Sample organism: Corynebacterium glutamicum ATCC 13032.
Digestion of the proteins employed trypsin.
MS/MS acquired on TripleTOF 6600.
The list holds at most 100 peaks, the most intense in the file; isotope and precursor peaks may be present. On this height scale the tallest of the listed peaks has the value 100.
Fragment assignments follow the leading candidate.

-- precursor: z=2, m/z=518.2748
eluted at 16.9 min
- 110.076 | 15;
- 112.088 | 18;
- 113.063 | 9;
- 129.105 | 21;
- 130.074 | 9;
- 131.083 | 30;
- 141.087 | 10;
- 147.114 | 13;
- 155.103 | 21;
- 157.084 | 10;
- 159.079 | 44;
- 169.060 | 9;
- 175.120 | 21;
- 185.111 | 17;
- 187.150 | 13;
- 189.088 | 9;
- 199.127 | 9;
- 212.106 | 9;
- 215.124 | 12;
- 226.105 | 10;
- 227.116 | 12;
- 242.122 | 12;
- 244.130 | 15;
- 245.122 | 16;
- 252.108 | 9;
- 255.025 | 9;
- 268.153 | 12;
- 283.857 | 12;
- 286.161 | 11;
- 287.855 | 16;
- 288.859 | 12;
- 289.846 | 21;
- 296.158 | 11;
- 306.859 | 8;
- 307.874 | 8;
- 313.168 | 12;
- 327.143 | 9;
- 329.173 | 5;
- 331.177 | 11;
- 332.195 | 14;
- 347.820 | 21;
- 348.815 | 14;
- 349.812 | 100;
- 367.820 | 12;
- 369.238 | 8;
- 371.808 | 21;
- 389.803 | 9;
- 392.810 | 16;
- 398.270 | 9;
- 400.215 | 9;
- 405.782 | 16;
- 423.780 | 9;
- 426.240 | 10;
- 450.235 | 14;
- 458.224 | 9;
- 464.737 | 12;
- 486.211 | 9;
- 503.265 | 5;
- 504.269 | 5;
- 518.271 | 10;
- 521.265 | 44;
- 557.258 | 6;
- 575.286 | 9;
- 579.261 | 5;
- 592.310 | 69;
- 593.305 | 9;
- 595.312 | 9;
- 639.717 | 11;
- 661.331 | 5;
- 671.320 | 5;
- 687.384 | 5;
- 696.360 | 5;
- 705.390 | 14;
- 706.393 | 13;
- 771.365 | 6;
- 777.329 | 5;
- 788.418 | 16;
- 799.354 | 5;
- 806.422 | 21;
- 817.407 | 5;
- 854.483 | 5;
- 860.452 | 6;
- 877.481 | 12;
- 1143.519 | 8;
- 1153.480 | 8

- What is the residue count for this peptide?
  11 residues.

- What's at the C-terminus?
  Arginine [R].

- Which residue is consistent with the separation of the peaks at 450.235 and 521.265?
  Here the gap is 71.030, a match for alanine (A) with its residue mass of 71.037.

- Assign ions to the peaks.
  * 175.120 = y1 +R
* 450.235 = y4 +STS
* 521.265 = y5 +A
* 592.310 = y6 +A
* 705.390 = y7 +L
* 806.422 = y8 +T
* 877.481 = y9 +A
* 159.079 = b2 +SA
* 245.122 = y2-NH3
* 503.265 = y5-H2O
* 575.286 = y6-NH3
* 687.384 = y7-H2O
* 788.418 = y8-H2O
* 860.452 = y9-NH3
* 212.106 = b3-H2O
* 426.240 = b5-H2O
* 131.083 = a2
* 244.130 = internal AAT
* 112.088 = R-NH3 immonium
* 706.393 = y7 isotope

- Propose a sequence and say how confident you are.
  SAATLAASTSR
Estimated probability: 99%

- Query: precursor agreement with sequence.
  The calculated m/z comes out at 518.2751, for an error of -0.6 ppm.